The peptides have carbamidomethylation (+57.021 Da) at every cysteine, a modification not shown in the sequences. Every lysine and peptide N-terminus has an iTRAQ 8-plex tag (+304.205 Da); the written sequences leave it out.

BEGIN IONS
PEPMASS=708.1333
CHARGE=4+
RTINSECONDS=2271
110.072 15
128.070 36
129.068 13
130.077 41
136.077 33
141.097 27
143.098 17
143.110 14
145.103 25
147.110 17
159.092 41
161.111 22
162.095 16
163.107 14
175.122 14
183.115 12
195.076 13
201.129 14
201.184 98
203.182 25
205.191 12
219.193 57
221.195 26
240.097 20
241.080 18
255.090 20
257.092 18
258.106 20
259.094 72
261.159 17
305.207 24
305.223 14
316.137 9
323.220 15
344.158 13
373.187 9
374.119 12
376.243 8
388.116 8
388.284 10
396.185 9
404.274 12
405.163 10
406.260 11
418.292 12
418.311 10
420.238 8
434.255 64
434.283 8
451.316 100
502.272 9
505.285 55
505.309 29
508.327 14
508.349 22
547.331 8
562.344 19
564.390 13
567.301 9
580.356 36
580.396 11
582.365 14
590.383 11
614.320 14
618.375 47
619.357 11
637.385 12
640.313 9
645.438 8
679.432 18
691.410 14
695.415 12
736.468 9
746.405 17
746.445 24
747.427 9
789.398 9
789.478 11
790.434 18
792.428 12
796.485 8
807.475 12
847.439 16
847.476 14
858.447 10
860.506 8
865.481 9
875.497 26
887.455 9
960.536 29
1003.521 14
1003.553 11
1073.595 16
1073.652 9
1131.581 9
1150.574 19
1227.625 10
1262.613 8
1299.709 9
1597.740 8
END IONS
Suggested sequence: EAIQEQM[Oxidation]EIFLLQEQVEK [confident]
Modified residues: oxidation on M7; Precursor mass error: -1.8 ppm; Bond coverage: 10 of 17; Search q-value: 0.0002; Measured neutral mass: 2828.504 Da; Residues the ladder does not order: E5-Q6, E8-E14
Annotated peaks: 451.32 -> y1; 434.26 -> b1; 505.29 -> b2; 618.38 -> b3; 580.36 -> y2; 746.45 -> b4; 562.34 -> y2-18; 1150.57 -> b7; 679.43 -> y3; 1003.52 -> b6; 807.48 -> y4; 789.48 -> y4-18; 406.26 -> a1; 590.38 -> a3; 858.45 -> b5-17

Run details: Sample from Arachis hypogaea. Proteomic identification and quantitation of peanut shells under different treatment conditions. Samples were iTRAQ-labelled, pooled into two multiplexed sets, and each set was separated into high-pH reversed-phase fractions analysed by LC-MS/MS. Experimental condition: run type: fraction series; material: shell; extract: high-pH reversed-phase peptide fraction; itraq channels: mixed treatment conditions. The digest was prepared with trypsin. Acquired on TripleTOF 5600.